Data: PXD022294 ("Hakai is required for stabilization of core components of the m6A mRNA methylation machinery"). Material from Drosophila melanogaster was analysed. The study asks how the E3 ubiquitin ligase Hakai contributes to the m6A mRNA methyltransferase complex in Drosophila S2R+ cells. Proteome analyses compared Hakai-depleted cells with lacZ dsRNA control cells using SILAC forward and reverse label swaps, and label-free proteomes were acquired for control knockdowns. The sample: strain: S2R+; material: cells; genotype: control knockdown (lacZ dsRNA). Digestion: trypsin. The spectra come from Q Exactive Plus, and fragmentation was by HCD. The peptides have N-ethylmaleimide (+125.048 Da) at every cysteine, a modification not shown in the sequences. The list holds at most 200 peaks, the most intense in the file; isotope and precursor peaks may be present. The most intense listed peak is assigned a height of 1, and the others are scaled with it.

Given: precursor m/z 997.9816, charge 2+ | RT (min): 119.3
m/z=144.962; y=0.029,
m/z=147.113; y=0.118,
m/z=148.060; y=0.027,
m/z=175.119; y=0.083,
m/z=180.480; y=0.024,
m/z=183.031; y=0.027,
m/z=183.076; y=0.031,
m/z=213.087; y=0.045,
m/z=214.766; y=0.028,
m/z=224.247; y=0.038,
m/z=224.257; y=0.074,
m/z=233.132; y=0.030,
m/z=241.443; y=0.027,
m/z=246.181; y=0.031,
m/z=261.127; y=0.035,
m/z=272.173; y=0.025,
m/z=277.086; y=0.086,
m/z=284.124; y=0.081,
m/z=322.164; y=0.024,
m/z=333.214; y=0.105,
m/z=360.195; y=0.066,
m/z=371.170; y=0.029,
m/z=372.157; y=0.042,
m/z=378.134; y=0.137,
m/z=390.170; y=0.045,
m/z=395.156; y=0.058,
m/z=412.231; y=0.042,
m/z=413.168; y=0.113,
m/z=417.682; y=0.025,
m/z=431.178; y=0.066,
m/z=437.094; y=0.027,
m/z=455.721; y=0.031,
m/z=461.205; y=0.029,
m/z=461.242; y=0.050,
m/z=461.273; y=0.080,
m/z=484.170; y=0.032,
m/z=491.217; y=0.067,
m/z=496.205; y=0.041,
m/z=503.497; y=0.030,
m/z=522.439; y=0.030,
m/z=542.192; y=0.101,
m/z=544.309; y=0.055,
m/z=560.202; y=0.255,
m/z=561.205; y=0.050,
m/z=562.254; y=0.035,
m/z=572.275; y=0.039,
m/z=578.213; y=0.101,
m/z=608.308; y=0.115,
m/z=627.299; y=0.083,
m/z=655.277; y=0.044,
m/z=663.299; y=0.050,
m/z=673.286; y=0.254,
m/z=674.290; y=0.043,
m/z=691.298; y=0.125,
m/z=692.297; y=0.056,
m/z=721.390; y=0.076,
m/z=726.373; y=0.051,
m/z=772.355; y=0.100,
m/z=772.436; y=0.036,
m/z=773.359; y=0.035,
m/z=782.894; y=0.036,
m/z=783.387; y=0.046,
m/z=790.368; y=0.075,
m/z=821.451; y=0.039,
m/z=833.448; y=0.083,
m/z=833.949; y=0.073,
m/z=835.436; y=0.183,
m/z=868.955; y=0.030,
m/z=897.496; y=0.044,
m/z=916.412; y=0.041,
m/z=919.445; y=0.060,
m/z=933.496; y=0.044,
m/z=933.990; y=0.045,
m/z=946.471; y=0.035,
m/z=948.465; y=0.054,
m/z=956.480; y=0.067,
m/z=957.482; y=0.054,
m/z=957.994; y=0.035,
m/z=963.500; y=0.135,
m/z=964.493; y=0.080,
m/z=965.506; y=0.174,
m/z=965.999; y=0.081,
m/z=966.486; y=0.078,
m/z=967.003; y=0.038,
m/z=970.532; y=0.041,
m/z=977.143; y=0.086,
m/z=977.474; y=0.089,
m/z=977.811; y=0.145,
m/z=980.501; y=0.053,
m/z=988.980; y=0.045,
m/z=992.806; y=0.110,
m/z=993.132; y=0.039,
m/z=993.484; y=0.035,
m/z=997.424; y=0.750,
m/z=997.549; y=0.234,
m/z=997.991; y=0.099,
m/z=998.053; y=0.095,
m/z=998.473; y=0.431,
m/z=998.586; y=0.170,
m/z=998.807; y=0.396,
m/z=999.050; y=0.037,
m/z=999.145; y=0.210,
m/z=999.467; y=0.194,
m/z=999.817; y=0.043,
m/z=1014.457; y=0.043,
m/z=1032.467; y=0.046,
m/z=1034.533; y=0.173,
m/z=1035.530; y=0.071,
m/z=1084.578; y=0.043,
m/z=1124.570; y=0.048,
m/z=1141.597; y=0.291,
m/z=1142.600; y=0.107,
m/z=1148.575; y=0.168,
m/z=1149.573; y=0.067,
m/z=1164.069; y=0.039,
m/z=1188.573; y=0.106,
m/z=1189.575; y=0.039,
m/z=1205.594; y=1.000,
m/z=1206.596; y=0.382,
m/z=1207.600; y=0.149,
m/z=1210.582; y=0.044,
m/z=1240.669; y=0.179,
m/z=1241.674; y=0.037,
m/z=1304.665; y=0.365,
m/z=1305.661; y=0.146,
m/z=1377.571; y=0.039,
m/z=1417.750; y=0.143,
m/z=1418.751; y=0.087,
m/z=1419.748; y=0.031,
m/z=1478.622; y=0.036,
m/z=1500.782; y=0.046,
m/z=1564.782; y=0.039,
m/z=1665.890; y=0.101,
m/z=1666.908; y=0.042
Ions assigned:
ion	m/z
y1	147.113
b2-H2O	183.076
int M(+15.99)L-CO	233.132
y2	246.181
int M(+15.99)L	261.127
int EM(+15.99)	277.086
b3-H2O	284.124
y3	333.214
int M(+15.99)LV	360.195
int GNAQ	371.170
int EM(+15.99)L-H2O	372.157
int TEM(+15.99)	378.134
int EM(+15.99)L	390.170
b4-H2O	413.168
b4	431.178
y4	461.273
int TEM(+15.99)L	491.217
y5-CH4SO	544.309
b5-H2O	560.202
b5-H2O M+1	561.205
b5	578.213
y5	608.308
b6-CH4SO	627.299
a6	663.299
b6-H2O	673.286
b6-H2O M+1	674.290
b6	691.298
b6 M+1	692.297
y6	721.390
b7-CH4SO	726.373
b7-H2O	772.355
b7-H2O M+1	773.359
y14^2+	782.894
b8-CH4SO	783.387
b7	790.368
y7	835.436
y8-NH3	946.471
y8	963.500
y9-CH4SO	970.532
precursor-H2O^2+	988.980
b10-H2O	1014.457
b10	1032.467
y9	1034.533
y9 M+1	1035.530
y10-CH4SO	1084.578
y11-CH4SO	1141.597
y11-CH4SO M+1	1142.600
y10	1148.575
y10 M+1	1149.573
y11-NH3	1188.573
y11-NH3 M+1	1189.575
y11	1205.594
y11 M+1	1206.596
y11 M+2	1207.600
y12-CH4SO	1240.669
y12-CH4SO M+1	1241.674
y12	1304.665
y12 M+1	1305.661
y13	1417.750
y13 M+1	1418.751
y13 M+2	1419.748
y14-CH4SO	1500.782
y14	1564.782
Peptide call: EATEM(+15.99)LVGNAQNLM(+15.99)QSVK
P(correct): 99%
PTMs: oxidation on M5 and oxidation on M14 | Chemical formula: C81H139N23O31S2 | Explained intensity: 55% | Bonds covered: 14 of 17 | Source protein: Vinculin (Vinc, O46037) | Protein positions: 911-928 | Measured neutral mass: 1993.949 Da | Residues whose order the peaks leave open: E1-E4